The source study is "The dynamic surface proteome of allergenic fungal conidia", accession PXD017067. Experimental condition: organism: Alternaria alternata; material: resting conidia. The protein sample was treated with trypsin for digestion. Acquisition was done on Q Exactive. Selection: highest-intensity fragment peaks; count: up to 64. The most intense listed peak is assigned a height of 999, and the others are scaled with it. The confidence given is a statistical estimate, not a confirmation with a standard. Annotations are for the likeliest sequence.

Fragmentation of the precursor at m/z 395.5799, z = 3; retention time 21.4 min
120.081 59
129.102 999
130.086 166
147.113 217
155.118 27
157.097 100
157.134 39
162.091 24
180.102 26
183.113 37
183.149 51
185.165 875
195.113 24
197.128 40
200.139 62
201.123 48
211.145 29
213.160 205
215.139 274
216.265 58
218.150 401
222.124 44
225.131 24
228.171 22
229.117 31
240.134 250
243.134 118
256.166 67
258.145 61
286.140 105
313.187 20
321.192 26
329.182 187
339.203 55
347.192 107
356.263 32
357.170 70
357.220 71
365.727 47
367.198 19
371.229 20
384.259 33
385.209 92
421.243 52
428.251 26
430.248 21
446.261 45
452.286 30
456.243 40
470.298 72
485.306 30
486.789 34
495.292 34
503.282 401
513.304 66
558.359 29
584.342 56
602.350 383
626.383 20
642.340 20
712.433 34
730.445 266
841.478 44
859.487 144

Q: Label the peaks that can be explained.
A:
- y1-H2O+, 129.102
- a2+, 185.165
- y5+, 503.282
- y2+, 218.150
- y6+, 602.350
- int(LE-CO), 215.139
- y7+, 730.445
- int(EK-H2O), 240.134
- y1+, 147.113
- b2+, 213.160
- y3-H2O+, 329.182
- y1-NH3+, 130.086
- y8+, 859.487
- int(LE), 243.134
- y3+, 347.192
- int(GVE), 286.140
- int(VG), 157.097
- int(VGVE), 385.209
- int(VLEK), 470.298
- int(VGV), 256.166
- y2-H2O+, 200.139
- int(EK), 258.145
- y6-H2O+, 584.342
- y8-H2O++, 421.243
- y2-NH3+, 201.123
- y7++, 365.727
- y4+, 446.261
- y8-H2O+, 841.478
- y9++, 486.789
- y7-H2O+, 712.433
- int(KVGV), 384.259
- int(VE), 229.117
- y4-H2O+, 428.251
- int(KV), 228.171
- y8++, 430.248
- int(LEK), 371.229

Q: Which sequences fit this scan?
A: {"IVLEKVGVEAK": "very strong, 99%"}

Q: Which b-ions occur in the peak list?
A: b2.

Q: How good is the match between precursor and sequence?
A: Against the calculated m/z of 395.5798, the error is +0.2 ppm.

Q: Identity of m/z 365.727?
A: Peak m/z 365.727 -> y7++: the last 7 residues (KVGVEAK), charge 2+.